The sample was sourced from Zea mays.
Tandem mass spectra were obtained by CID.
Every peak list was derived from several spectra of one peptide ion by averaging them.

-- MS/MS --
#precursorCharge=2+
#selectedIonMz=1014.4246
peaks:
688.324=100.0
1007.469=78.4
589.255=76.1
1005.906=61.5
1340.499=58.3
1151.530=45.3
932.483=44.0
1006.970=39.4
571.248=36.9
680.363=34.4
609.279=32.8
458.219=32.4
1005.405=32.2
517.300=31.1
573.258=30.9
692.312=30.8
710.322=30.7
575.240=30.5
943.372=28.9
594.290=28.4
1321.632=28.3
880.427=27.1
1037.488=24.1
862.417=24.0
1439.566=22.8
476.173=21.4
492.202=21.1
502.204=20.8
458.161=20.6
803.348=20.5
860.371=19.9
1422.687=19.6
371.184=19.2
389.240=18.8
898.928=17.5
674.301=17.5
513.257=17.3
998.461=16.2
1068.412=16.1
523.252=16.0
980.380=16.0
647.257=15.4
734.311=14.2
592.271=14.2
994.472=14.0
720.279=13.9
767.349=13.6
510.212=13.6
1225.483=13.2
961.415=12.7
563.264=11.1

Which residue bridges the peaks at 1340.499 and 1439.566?
The residue matching the gap of 99.067 is valine (V), residue mass 99.068.

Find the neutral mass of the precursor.
It comes to 2026.835 Da, via (m/z − 1.00728) × 2.

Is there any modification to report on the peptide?
Reportable modification: yes; deamidation on N8.

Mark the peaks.
389.240 = y3, 734.311 = y6, 980.380 = y8, 1225.483 = y11, 1340.499 = y12, 1439.566 = y13, 720.279 = y13²⁺, 943.372 = y17²⁺, 371.184 = b4, 458.219 = b5, 589.255 = b6, 688.324 = b7, 803.348 = b8, 860.371 = b9, 961.415 = b10, 571.248 = b6-H2O, 1005.405 = parent-H2O²⁺, 1005.906 = parent-NH3²⁺

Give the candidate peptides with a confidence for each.
AAIDSMVN[+0.9840]GTSMDDDDIEK
Confidence: confident, 99%
Next best: none close